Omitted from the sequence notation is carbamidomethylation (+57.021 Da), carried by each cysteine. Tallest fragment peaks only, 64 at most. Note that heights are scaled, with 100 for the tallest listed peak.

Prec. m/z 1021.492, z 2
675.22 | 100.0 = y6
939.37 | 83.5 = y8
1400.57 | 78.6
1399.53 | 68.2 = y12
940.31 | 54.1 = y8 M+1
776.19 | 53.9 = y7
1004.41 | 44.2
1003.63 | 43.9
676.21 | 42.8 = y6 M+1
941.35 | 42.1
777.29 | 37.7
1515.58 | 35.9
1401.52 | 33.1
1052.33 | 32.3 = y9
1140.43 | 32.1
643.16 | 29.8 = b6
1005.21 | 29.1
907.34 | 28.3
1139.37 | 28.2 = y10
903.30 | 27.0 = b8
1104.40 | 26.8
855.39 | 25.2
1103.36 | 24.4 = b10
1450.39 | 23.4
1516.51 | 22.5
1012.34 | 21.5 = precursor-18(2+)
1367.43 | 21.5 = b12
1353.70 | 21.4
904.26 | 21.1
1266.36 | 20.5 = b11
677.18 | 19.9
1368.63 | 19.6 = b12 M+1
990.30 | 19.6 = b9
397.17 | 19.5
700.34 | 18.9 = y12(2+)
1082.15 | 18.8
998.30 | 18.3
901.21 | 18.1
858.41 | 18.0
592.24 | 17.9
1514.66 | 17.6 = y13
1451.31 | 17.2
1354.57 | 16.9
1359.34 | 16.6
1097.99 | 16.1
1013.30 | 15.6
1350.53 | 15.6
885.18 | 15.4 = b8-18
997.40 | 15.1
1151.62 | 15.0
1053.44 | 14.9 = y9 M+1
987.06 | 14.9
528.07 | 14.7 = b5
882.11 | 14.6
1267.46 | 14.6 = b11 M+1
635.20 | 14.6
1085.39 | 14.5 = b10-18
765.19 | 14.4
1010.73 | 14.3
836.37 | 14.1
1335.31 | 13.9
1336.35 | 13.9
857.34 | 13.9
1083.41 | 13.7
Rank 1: ELGDIDPYSIYTPACTVK
Confidence: 0.90
Theoretical neutral mass: 2040.9714 Da | Order not shown by the fragments: E1-I5, P7-Y8, P13-K18

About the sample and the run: The digesting enzyme was trypsin. The technique used to fragment the peptides was CID. Low-resolution MS/MS; allow 0.5 m/z on fragment masses.